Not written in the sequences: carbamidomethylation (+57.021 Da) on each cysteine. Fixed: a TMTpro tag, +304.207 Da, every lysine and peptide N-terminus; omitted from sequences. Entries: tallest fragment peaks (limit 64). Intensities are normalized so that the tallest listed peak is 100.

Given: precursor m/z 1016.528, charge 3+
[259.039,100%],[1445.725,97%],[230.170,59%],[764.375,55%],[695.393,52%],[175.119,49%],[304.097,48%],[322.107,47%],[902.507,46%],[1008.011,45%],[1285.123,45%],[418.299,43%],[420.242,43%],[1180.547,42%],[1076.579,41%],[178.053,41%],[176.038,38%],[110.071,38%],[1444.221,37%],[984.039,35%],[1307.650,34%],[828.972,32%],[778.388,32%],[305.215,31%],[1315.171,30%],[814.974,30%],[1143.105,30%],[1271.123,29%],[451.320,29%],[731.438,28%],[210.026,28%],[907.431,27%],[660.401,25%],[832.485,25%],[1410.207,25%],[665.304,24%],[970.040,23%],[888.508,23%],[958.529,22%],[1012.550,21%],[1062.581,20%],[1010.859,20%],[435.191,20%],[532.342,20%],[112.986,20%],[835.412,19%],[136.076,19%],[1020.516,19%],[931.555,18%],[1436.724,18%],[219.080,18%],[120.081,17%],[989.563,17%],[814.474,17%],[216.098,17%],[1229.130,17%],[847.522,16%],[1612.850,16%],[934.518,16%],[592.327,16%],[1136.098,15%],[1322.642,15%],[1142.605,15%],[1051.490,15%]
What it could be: {"DTAGDASESALLKCIELSCGSVR": "99%"}
Molecular formula: C114[13C]14H217N31[15N]4O45S2
Explained intensity: 25%
Protein's organism: Mus musculus
Precursor neutral mass: 3046.562 Da
Stretches of unproven order: T2-A3, G4-D5, S7-E8, S9-L11, S18-V22
Peak identities:
m/z 764.38: b5+
m/z 175.12: y1+
m/z 420.24: b1+
m/z 1180.55: y10+
m/z 778.39: y7+
m/z 305.22: intact tag
m/z 1143.11: y18++ isotope
m/z 907.43: y8+
m/z 665.30: y6+
m/z 1010.86: parent-NH3+++
m/z 835.41: b6+
m/z 1020.52: y9+
m/z 1612.85: y11+
m/z 934.52: b13++
m/z 592.33: b3+
m/z 1322.64: b11+
m/z 1142.61: y18++
m/z 1051.49: b8+

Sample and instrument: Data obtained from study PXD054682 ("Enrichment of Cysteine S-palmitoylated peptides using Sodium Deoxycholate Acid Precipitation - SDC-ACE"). Species listed for the study: Acyrthosiphon pisum and Mus musculus. Sample conditions: material: tissue membrane protein fraction (pooled TMT mix of six tissues); tmt channels: kidney, heart, brain, liver, brown adipose tissue, white adipose tissue (2 replicates each), tissue mixture; extract: SDC-ACE enriched de-palmitoylated peptides; method: TMTpro labelling, high pH RP fractionation, Orbitrap Exploris 480, HCD; fraction: high pH fraction 04. Proteolytic enzyme: trypsin. Fragmentation type: HCD.